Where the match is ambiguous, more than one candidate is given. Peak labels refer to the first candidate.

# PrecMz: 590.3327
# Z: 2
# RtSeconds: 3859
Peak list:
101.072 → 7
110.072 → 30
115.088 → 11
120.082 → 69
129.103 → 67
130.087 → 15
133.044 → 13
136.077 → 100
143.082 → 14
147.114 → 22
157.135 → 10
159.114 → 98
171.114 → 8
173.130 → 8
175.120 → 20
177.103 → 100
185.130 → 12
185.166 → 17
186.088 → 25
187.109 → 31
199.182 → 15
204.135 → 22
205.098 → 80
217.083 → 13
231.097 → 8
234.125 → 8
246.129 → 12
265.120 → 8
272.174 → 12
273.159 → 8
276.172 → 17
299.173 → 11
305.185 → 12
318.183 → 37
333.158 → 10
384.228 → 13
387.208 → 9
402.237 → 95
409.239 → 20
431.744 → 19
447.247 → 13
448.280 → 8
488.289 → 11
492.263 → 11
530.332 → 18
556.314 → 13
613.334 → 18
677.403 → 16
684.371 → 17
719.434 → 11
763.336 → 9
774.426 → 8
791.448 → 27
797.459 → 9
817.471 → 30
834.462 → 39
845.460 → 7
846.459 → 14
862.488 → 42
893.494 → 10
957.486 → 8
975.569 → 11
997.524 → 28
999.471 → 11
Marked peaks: 120.082 [imm F]; 129.103 [y(1)-H2O]; 130.087 [y(1)-NH3]; 147.114 [y(1)]; 157.135 [internal LA-CO]; 177.103 [a(2)]; 185.130 [internal LA]; 186.088 [internal AN]; 187.109 [y(2)-NH3]; 204.135 [y(2)]; 205.098 [b(2)]; 276.172 [internal FK]; 299.173 [internal LAN]; 305.185 [y(3)]; 318.183 [b(3)]; 333.158 [internal ANF]; 384.228 [y(4)-H2O]; 402.237 [y(4)]; 431.744 [y(8)++]; 488.289 [y(9)++]; 530.332 [y(5)]; 677.403 [y(6)]; 774.426 [y(7)-NH3]; 791.448 [y(7)]; 845.460 [y(8)-NH3]; 862.488 [y(8)]; 975.569 [y(9)]
Peptide call: GFLANFKPTGK (0.99)
Modifications: none
Molecular formula: C56H86N14O14
Monoisotopic mass: 1178.6448 Da
Mass error: +5.1 ppm
Share of listed intensity explained: 54%
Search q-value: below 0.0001
Protein's organism: Candida albicans
Residues whose order the peaks leave open: G1-F2

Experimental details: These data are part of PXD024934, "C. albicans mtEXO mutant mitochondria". Species of origin: Candida albicans. Recorded for this sample: material: isolated mitochondria; extract: FASP trypsin digest. The proteins were cleaved with trypsin. How were the spectra acquired? On LTQ Orbitrap Elite, using HCD.